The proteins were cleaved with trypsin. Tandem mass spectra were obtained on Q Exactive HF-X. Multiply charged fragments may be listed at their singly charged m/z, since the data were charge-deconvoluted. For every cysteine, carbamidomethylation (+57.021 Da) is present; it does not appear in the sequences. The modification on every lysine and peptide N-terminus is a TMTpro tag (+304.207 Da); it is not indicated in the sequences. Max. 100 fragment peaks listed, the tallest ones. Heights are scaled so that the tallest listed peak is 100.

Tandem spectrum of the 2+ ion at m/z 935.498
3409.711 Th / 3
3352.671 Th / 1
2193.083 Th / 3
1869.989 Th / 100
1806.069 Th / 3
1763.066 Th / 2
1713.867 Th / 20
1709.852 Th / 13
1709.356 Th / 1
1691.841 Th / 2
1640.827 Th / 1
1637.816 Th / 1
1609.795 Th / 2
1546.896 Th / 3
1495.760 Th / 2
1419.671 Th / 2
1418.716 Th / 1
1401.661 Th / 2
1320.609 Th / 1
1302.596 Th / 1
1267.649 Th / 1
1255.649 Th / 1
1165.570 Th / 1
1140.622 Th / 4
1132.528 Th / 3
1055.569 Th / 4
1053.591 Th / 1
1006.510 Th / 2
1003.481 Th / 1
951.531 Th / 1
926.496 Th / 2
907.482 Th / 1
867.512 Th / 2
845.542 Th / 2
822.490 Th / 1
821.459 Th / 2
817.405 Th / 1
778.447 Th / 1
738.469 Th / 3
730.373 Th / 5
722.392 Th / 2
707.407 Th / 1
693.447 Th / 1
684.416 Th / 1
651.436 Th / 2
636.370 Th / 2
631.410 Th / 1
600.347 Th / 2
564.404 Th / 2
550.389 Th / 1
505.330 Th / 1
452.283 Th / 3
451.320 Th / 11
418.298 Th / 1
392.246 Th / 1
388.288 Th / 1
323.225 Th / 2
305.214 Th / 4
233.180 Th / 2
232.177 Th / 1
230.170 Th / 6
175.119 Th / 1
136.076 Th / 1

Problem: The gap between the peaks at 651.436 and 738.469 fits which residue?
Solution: The observed gap, 87.033, agrees with the residue mass of serine (S), 87.032.

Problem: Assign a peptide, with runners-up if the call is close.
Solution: FYDSWESTVK
P(correct): 0.99

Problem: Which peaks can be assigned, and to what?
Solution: {"y1 +K": 451.320, "y2 +V": 550.389, "y3 +T": 651.436, "y4 +S": 738.469, "y5 +E": 867.512, "y6 +W": 1053.591, "y7 +S": 1140.622, "y8 +D": 1255.649, "y9 +Y": 1418.716, "b1 +F": 452.283, "b3 +YD": 730.373, "b4 +S": 817.405, "b5 +W": 1003.481, "b6 +E": 1132.528, "b8 +ST": 1320.609, "b9 +V": 1419.671, "b8-18": 1302.596, "b9-18": 1401.661, "p-18^2": 926.496, "p": 1869.989, "imm(Y)": 136.076, "whole tag": 305.214}

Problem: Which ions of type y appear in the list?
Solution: y1, y2, y3, y4, y5, y6, y7, y8 and y9.

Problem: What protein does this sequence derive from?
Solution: non-specific serine/threonine protein kinase (WNK1, A0A9F3VZN1), residues 30 to 39 (other genes whose proteins hold it: 1).